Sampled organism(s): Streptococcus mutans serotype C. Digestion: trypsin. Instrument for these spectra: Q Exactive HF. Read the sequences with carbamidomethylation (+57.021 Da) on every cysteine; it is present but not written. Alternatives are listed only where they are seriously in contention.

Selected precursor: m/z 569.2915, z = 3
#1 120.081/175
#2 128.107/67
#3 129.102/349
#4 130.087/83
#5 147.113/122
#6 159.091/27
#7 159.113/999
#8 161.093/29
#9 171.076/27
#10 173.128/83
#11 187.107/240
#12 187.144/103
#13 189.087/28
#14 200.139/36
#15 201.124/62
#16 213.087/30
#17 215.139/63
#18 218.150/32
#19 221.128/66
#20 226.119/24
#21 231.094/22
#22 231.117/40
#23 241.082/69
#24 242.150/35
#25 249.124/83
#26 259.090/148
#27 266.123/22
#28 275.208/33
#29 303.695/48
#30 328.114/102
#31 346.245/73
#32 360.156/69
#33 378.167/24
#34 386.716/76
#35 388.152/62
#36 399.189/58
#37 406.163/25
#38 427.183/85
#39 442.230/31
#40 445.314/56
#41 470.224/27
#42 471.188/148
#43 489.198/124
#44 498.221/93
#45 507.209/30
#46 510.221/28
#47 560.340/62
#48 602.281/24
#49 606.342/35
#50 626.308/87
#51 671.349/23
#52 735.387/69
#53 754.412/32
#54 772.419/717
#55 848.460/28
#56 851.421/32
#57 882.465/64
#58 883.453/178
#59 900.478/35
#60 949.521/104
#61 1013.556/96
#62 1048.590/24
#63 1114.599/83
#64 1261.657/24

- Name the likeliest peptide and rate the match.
  - SVEEFTLQPDDVAKK (confidence 0.99)

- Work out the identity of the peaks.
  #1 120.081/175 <F immonium>
#2 128.107/67 <?>
#3 129.102/349 <y1-H2O>
#4 130.087/83 <y1-NH3>
#5 147.113/122 <y1>
#6 159.091/27 <?>
#7 159.113/999 <a2>
#8 161.093/29 <?>
#9 171.076/27 <?>
#10 173.128/83 <?>
#11 187.107/240 <b2>
#12 187.144/103 <int. TL-CO>
#13 189.087/28 <?>
#14 200.139/36 <int. AK>
#15 201.124/62 <?>
#16 213.087/30 <int. PD>
#17 215.139/63 <int. TL>
#18 218.150/32 <?>
#19 221.128/66 <int. FT-CO>
#20 226.119/24 <int. QP>
#21 231.094/22 <?>
#22 231.117/40 <?>
#23 241.082/69 <int. EE-H2O>
#24 242.150/35 <int. LQ>
#25 249.124/83 <int. FT>
#26 259.090/148 <int. EE>
#27 266.123/22 <?>
#28 275.208/33 <y2>
#29 303.695/48 <?>
#30 328.114/102 <int. PDD>
#31 346.245/73 <y3>
#32 360.156/69 <int. EFT-H2O>
#33 378.167/24 <int. EFT>
#34 386.716/76 <y7^2>
#35 388.152/62 <int. EEF-H2O>
#36 399.189/58 <?>
#37 406.163/25 <int. EEF>
#38 427.183/85 <b4-H2O>
#39 442.230/31 <y8-NH3^2>
#40 445.314/56 <y4>
#41 470.224/27 <?>
#42 471.188/148 <?>
#43 489.198/124 <?>
#44 498.221/93 <int. PDDVA>
#45 507.209/30 <int. EEFT>
#46 510.221/28 <?>
#47 560.340/62 <y5>
#48 602.281/24 <?>
#49 606.342/35 <?>
#50 626.308/87 <?>
#51 671.349/23 <?>
#52 735.387/69 <?>
#53 754.412/32 <y7-H2O>
#54 772.419/717 <y7>
#55 848.460/28 <?>
#56 851.421/32 <?>
#57 882.465/64 <y8-H2O>
#58 883.453/178 <y8-NH3>
#59 900.478/35 <y8>
#60 949.521/104 <?>
#61 1013.556/96 <y9>
#62 1048.590/24 <?>
#63 1114.599/83 <y10>
#64 1261.657/24 <?>

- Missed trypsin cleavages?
  No cut occurred after K14, so the count is 1.

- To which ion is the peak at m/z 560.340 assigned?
  It is y5 at m/z 560.340: the last 5 residues (DVAKK), charge 1+.